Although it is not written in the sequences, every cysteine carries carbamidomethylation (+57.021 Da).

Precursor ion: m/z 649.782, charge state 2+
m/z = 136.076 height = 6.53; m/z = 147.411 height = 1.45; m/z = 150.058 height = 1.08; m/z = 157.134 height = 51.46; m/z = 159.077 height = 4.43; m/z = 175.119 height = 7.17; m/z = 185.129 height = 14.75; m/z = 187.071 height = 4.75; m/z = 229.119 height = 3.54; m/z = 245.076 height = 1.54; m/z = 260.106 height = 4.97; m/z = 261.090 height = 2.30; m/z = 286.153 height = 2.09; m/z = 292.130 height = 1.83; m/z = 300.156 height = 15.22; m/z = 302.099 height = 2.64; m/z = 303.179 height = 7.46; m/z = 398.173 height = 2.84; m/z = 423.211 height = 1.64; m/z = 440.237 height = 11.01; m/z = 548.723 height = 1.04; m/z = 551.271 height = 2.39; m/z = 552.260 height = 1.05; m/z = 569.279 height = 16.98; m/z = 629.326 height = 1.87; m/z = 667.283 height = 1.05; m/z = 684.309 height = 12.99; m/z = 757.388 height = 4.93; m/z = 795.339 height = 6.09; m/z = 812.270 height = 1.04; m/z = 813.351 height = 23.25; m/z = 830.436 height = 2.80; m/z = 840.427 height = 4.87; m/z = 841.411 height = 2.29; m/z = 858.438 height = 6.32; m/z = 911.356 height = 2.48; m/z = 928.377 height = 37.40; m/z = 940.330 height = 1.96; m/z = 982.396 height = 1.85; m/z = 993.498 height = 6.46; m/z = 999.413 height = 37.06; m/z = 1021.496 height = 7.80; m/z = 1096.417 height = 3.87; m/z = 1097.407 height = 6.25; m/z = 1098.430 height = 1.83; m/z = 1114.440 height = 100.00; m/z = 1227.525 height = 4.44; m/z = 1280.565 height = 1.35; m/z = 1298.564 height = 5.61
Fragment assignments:
m/z 175.119: y1
m/z 303.179: y2
m/z 440.237: y3
m/z 569.279: y4
m/z 684.309: y5
m/z 813.351: y6
m/z 928.377: y7
m/z 999.413: y8
m/z 1114.440: y9
m/z 1227.525: y10
m/z 185.129: b2
m/z 300.156: b3
m/z 286.153: y2-NH3
m/z 423.211: y3-NH3
m/z 551.271: y4-H2O
m/z 667.283: y5-NH3
m/z 795.339: y6-H2O
m/z 398.173: y6-H2O^2+
m/z 911.356: y7-NH3
m/z 982.396: y8-NH3
m/z 1097.407: y9-NH3
m/z 548.723: y9-H2O^2+
m/z 157.134: a2
m/z 1298.564: precursor
m/z 159.077: internal DA-CO
m/z 187.071: internal DA
m/z 229.119: internal ID
m/z 245.076: internal DE
m/z 302.099: internal DAD
Possible peptides: {"AIDADEDEHQR": "99%"}
Chemical formula: C51H79N17O23 | Theoretical neutral mass: 1297.5535 Da | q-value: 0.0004 | Residues whose order the peaks leave open: none

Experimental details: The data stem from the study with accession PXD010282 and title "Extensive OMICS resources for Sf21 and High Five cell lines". Organisms in this study: Spodoptera frugiperda and Trichoplusia ni. Sample conditions: strain: High Five; material: cells; extract: tryptic peptides, high pH reversed-phase prefractionated; method: MaxQuant Andromeda peak list, HCD FTMS. The protein sample was treated with trypsin for digestion. The peak lists were processed by MaxQuant, which moves fragments of known charge to their 1+ m/z.